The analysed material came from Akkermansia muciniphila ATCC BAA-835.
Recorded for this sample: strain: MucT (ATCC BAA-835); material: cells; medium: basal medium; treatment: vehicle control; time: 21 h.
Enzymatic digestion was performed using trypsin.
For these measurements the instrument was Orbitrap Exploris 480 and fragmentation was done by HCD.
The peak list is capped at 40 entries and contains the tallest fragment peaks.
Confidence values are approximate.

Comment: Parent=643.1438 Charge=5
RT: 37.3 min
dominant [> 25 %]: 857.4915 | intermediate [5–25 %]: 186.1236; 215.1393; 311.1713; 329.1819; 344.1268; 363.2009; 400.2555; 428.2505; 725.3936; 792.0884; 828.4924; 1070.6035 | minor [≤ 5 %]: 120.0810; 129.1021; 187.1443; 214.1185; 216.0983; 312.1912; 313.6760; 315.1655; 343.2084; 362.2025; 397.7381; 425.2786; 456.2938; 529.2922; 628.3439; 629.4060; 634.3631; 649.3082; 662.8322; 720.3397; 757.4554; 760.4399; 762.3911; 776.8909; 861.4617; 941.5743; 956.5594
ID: MLRQPPVLDMEGGIKLTHELDIPGDLAPR [85%]
Modifications: none
Calculated monoisotopic mass: 3210.6893 Da
Explained intensity: 15%
Protein: PpiC-type peptidyl-prolyl cis-trans isomerase (Amuc_0167, B2ULW7)
Residues: 76-104
Protein's organism: Akkermansia muciniphila
Residues whose order the peaks leave open: M1-Q4, V7-D21, G24-D25, A27-R29
Ions assigned:
313.6760 b5^2
343.2084 y3
362.2025 b6^2
363.2009 y7^2
456.2938 y4
529.2922 b4
628.3439 y6
725.3936 y7
792.0884 b21^3
Looks chimeric with: LTNVPMLEVLR, charge 2, m/z 642.87; its peaks: b2 215.1393, b3 329.1819, b4 428.2505, y6 760.4399, y7 857.4915, y8 956.5594, y9 1070.6035